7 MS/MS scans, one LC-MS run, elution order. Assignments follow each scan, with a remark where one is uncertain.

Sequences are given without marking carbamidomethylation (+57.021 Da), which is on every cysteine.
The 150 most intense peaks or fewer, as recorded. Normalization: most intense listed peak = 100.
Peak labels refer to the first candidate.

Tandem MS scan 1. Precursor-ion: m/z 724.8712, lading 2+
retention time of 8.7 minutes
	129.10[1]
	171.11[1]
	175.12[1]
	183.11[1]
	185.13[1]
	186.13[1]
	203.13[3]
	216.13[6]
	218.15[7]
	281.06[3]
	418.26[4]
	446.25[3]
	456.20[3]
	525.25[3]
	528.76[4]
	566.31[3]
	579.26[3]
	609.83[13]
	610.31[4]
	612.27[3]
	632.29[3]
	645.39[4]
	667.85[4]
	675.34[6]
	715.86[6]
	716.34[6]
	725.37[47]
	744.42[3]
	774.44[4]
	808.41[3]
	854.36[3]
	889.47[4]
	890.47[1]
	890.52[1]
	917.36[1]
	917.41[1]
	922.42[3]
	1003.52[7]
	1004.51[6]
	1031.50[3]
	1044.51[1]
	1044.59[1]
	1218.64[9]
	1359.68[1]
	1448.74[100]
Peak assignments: 218.15 y2 +AK, 418.26 y4 +SL, 645.39 y7 +GAV, 774.44 y8 +E, 889.47 y9 +D, 1003.52 y10 +N, 566.31 y11^2 +K, 1218.64 y12 +S, 609.83 y12^2, 675.34 y13^2 +M, 446.25 b4, 1031.50 b10, 129.10 y1-H2O, 203.13 a2, 715.86 prec-H2O^2, 890.47 y9 13C
Proposed peptides:
1) VMSKNDEGAVSLAK, probability 99%

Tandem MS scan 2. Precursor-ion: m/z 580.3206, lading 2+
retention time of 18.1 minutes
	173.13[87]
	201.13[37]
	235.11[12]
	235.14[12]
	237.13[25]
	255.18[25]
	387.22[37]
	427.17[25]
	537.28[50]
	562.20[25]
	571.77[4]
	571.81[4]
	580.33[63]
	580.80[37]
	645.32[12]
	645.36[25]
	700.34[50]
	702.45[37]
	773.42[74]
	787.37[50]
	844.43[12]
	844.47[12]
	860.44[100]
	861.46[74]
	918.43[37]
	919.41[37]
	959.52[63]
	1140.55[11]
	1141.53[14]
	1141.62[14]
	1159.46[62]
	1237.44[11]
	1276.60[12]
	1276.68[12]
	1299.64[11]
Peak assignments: 645.36 y5, 773.42 y6 +Q, 860.44 y7 +S, 959.52 y8 +V, 201.13 b2 +SL, 387.22 b4 +VS, 173.13 a2, 571.81 prec-NH3^2
Proposed peptides:
1) SLVSQEVLER, probability 90%

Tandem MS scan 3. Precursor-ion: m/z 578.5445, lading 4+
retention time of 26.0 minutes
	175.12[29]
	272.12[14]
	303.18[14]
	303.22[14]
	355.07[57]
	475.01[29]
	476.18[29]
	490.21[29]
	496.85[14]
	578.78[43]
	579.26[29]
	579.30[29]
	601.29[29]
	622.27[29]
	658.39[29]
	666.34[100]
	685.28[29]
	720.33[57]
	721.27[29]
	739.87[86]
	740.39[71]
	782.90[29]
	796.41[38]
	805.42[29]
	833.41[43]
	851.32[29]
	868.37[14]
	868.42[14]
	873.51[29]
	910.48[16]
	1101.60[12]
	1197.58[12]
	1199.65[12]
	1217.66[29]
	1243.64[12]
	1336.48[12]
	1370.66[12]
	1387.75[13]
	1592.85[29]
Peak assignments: 175.12 y1 +R, 303.22 y2 +K, 873.51 y7, 666.34 y11^2, 739.87 y12^2 +F, 796.41 y13^2 +L, 720.33 b8, 833.41 b9 +L, 1199.65 y10-NH3, 476.18 b5-NH3, 805.42 a9
Proposed peptides:
1) SGANYAGVLFDDDLDVDKIKR, probability 90%

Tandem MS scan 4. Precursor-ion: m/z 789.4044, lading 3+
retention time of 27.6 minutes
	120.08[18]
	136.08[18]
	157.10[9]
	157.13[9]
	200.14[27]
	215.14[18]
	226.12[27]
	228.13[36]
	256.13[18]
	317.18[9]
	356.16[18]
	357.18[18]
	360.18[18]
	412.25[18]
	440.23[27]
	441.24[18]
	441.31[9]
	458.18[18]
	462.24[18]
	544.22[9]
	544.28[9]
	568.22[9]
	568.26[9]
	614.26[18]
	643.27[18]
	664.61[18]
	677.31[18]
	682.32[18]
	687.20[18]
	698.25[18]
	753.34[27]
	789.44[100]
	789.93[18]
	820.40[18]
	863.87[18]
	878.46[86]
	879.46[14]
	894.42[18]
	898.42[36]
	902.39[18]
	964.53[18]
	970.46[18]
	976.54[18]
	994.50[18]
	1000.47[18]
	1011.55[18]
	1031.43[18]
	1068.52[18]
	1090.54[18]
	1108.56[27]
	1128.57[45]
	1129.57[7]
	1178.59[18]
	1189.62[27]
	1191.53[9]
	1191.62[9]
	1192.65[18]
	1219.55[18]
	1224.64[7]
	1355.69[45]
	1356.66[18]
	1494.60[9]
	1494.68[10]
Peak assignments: 878.46 y8, 1128.57 y10 +SY, 1355.69 y13 +GGL, 228.13 b2 +LN, 441.24 b4 +NV, 898.42 b8, 1224.64 y11-NH3, 753.34 b7-NH3, 994.50 b9-NH3, 200.14 a2, 120.08 imm F, 136.08 imm Y, 879.46 y8 13C, 1129.57 y10 13C
Proposed peptides:
1) LNNVTNNQLGGLSYPVFETSAK, probability 90%

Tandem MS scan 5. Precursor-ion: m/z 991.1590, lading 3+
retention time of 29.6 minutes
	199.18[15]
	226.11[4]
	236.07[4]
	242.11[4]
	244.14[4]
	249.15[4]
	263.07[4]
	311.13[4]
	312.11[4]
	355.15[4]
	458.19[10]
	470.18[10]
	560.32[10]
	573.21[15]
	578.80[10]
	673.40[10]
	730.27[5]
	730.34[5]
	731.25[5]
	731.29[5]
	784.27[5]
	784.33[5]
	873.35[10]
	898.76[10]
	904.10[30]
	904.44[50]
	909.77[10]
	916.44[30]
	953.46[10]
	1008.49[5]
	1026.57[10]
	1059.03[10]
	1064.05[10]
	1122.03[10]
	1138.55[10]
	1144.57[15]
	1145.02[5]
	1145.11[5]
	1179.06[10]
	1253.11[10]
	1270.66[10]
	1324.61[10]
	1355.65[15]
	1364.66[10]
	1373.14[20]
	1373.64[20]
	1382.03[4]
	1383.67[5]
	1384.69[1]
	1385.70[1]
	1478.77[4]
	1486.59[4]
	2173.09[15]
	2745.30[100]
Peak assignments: 560.32 y5, 673.40 y6 +L, 1383.67 y12, 2173.09 y20, 1144.57 y21^2 +D, 1324.61 y25^2, 2745.30 y26 +P, 1373.14 y26^2, 1138.55 y10-NH3, 1478.77 y13-H2O, 1364.66 y26-NH3^2, 199.18 a2, 242.11 int. PGS, 458.19 int. PGSSE, 573.21 int. PGSSED, 1373.64 y26^2 13C, 1384.69 y12 13C
Proposed peptides:
1) LLPGSSEDGTAATFQIIDEDHTLGNTLR, probability 90%

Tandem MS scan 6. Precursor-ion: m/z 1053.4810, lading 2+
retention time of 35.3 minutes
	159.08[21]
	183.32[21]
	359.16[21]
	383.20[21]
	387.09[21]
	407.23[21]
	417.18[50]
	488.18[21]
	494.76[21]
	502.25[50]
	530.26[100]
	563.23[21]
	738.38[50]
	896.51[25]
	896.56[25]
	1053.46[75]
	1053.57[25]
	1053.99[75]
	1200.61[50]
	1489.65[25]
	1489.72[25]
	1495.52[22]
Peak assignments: 407.23 y3 +YPK, 1200.61 y10, 1489.65 y12 +EC, 417.18 b4, 530.26 b5 +I, 383.20 int. GPDI
Proposed peptides:
1) FGPDISECDIASYIMYPK, probability 90%

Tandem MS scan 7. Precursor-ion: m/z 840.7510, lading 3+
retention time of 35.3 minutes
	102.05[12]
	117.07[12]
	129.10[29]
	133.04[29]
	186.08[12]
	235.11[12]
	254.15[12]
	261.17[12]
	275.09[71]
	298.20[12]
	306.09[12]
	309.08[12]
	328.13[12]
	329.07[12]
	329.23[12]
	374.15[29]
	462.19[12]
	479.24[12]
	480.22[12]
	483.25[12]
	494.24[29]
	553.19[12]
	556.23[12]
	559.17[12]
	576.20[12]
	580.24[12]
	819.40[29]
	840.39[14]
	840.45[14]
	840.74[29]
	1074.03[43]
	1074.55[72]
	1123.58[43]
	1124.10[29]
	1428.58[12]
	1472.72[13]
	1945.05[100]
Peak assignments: 494.24 y4, 1945.05 y17, 1123.58 y20^2 +VSD, 275.09 b2 +CN, 374.15 b3 +V, 576.20 b5 +SD, 559.17 b5-NH3, 133.04 a1
Proposed peptides:
1) CNVSDPADVEKTVLQIEKDFGR, probability 60%

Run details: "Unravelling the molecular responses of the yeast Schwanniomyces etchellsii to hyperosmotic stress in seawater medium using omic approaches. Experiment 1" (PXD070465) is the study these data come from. The sample: organism: Schwanniomyces etchellsii; strain: CECT 11406; material: yeast cells. Cleaved with trypsin. Instrument for these spectra: TripleTOF 6600+.